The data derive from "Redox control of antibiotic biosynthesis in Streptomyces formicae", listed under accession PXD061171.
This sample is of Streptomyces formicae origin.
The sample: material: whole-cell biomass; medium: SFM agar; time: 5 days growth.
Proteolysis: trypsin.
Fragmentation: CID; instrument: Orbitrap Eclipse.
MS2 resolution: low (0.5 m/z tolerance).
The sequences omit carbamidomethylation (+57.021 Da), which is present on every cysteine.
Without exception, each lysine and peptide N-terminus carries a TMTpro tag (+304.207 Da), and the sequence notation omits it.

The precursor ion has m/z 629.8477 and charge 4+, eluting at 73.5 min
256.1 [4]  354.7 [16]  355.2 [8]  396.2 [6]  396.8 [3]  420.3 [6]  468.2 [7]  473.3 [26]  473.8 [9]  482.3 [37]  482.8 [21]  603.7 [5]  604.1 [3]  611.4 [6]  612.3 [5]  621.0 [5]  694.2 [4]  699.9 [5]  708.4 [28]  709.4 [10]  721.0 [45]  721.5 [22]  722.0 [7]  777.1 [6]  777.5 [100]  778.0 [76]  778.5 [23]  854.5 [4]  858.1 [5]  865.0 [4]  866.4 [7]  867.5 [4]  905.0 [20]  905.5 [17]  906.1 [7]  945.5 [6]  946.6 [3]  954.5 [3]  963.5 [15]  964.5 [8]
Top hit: DPQTLARPWAIPGTPGLEHR
Reliability: 0.65
Competing matches: DPQTLARPWALPGTPGLEHR (confidence 0.25)
I/L variants: identical fragment masses.
Assignments (first sequence): {"y5": 611.4, "y6": 708.4, "y6^2": 354.7, "y8": 866.4, "y9": 963.5, "y9^2": 482.3, "y19^3": 699.9, "b1": 420.3, "b10^2": 721.0, "b11^2": 777.5, "b13^2": 854.5, "b14^2": 905.0, "y9-H2O": 945.5, "y6+i": 709.4, "y8+i": 867.5, "y9+i": 964.5}